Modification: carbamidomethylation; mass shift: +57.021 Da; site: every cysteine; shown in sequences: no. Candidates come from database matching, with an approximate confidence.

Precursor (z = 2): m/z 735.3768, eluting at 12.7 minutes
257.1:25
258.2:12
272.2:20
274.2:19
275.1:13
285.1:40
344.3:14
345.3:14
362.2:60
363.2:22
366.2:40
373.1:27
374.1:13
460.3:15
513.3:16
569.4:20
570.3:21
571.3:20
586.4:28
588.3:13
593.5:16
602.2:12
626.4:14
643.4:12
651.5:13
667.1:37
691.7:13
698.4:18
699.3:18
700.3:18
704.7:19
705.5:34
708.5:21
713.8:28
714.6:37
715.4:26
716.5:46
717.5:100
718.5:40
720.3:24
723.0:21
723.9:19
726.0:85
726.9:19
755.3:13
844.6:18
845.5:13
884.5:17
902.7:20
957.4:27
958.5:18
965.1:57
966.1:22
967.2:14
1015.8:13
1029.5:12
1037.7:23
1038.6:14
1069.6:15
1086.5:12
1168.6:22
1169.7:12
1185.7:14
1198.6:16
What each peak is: 257.1 is a2 | 272.2 is y2 | 285.1 is b2 | 366.2 is b3-H2O | 513.3 is b4 | 586.4 is y5 | 593.5 is y10++ | 626.4 is b5 | 667.1 is y11++ | 698.4 is y6-NH3 | 726.0 is parent-H2O++ | 755.3 is b6 | 844.6 is y7 | 884.5 is b7 | 957.4 is y8 | 958.5 is y8 iso1 | 1069.6 is y9-NH3 | 1086.5 is y9 | 1185.7 is y10 | 1198.6 is b10
Best hit: HFVELEESARPR, 99%
Mods: none | Bond coverage: 8 of 11 | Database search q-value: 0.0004 | Protein: tRNA/rRNA methyltransferase SpoU type domain-containing protein (Tb08.30K1.330, Q57TV7) | Residues: 352-363 | Taxon: Trypanosoma brucei | Observed mass: 1468.739 Da | Residues whose order the peaks leave open: S8-R10, P11-R12

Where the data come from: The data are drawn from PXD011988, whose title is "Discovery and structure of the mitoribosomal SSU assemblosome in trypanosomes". In terms of species, the sample is from Trypanosoma brucei brucei TREU927. The sample: strain: TREU927; material: affinity-purified mitoribosomal small subunit assembly intermediate. Protease used: trypsin. The experiment used LTQ Orbitrap Elite as its mass spectrometer. Fragments were measured at unit resolution, so match them within 0.5 m/z.